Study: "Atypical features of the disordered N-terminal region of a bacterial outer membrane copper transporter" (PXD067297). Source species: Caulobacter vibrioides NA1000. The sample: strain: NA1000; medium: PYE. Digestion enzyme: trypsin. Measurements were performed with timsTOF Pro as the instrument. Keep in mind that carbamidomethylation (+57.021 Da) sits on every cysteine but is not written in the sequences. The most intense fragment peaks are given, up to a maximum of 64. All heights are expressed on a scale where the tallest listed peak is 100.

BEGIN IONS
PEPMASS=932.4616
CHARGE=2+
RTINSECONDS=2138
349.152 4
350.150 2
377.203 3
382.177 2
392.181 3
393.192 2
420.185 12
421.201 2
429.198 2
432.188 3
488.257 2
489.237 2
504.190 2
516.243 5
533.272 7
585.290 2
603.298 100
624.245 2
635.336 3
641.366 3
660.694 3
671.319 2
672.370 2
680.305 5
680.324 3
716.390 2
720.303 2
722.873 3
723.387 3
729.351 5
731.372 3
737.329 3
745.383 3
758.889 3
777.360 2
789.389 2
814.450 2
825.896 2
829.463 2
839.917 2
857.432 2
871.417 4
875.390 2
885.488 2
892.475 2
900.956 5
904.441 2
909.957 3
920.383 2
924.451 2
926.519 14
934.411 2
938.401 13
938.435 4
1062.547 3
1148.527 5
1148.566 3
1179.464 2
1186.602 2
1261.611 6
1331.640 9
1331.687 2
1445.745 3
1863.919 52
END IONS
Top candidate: ANYAIM(ox)GGGSPLLPETEK
Est. probability: 99%
PTMs: oxidation on M6; Molecular formula: C81H130N20O28S; Theoretical neutral mass: 1862.9084 Da; Mass error: +0.1 ppm; Intensity explained: 70%; Backbone bonds with an ion: 11 of 17; From protein: Ferrochelatase (hemH, B8GW40); Taxon: Caulobacter vibrioides
Annotation:
  349.152 b(3)
  377.203 y(3)
  420.185 b(4)
  516.243 b(5)-NH3
  533.272 b(5)
  585.290 y(5)-H2O
  603.298 y(5)
  680.305 b(6)
  716.390 y(6)
  720.303 b(7)-NH3
  722.873 y(14)++
  737.329 b(7)
  829.463 y(7)
  839.917 y(16)++
  920.383 b(10)-H2O
  926.519 y(8)
  938.401 b(10)
  1148.527 b(12)
  1261.611 b(13)
  1331.640 y(13)
  1863.919 precursor